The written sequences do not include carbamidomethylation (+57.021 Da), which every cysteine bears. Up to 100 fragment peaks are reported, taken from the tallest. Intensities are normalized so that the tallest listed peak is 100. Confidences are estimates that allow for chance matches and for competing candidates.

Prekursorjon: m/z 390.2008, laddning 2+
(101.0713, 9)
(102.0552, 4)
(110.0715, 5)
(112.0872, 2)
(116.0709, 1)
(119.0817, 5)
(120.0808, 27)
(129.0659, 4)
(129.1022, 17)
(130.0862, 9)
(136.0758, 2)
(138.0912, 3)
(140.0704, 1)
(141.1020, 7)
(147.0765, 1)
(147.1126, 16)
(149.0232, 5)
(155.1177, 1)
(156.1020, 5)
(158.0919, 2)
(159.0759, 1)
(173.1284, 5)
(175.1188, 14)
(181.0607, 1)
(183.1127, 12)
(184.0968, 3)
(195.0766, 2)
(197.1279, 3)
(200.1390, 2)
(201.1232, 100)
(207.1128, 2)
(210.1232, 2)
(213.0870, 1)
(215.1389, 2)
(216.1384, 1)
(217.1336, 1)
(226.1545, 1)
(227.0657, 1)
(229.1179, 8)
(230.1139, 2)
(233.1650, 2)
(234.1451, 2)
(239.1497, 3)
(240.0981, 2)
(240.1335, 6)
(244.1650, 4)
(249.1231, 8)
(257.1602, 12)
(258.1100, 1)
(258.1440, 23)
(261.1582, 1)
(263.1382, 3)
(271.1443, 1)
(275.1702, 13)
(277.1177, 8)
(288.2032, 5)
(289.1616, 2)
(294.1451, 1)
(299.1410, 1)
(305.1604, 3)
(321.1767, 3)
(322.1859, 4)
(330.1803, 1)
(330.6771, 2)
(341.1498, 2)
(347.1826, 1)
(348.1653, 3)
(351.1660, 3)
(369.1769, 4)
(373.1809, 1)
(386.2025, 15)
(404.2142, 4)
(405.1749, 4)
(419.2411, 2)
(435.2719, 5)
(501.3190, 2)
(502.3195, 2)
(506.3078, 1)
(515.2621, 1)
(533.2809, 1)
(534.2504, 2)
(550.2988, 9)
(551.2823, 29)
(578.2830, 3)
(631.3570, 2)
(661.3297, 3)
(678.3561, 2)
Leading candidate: TGVVEM(+15.99)K
Posterior probability: 0.90
Next best: none found
PTMs: oxidation on M6; Formula: C32H58N8O12S; Error: -3.1 ppm; Explained intensity: 18%; Cleavages seen: 4 of 6; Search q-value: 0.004; Protein match: Nuclear factor interleukin-3-regulated protein (NFIL3, Q16649); Location: 413-419; Species: Homo sapiens
Fragment annotation: 147.1126 (y1) | 294.1451 (y2) | 159.0759 (b2) | 258.1440 (b3) | 129.1022 (y1-H2O) | 130.0862 (y1-NH3) | 277.1177 (y2-NH3) | 405.1749 (y3-H2O) | 240.1335 (b3-H2O) | 102.0552 (imm. E)

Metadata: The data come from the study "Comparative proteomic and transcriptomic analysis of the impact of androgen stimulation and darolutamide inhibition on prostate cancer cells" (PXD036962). The origin of the sample is Homo sapiens. Recorded for this sample: strain: VCaP; material: prostate cancer cell line. Protein cleavage by trypsin. MS/MS on Q Exactive Plus, fragmentation by HCD.